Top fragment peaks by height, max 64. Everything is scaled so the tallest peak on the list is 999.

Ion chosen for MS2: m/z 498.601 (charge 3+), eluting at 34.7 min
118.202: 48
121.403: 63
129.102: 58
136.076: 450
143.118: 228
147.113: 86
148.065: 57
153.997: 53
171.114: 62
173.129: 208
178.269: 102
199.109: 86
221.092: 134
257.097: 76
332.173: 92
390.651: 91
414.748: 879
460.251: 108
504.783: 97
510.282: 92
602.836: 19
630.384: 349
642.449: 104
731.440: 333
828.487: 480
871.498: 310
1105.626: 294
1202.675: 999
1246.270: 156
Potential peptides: {"YGAPPHGGIALGLDR": "99%"}
Formula: C67H104N20O19 | Bond coverage: 7 of 14 | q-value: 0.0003 | From protein: Aspartate--tRNA ligase (aspS, P67014) | Position in protein: 526-540 | Taxon: Staphylococcus aureus | Observed mass: 1492.781 Da
Fragment annotation: 460.251 = y4, 871.498 = y9, 504.783 = y10(2+), 1105.626 = y11, 1202.675 = y12, 221.092 = b2, 602.836 = b13(2+), 332.173 = int PPH, 136.076 = Imm-Y

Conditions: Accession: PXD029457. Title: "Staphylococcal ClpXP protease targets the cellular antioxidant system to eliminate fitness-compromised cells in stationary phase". Derived from Staphylococcus aureus. Proteins were digested with trypsin. Acquisition instrument: Orbitrap Fusion Lumos.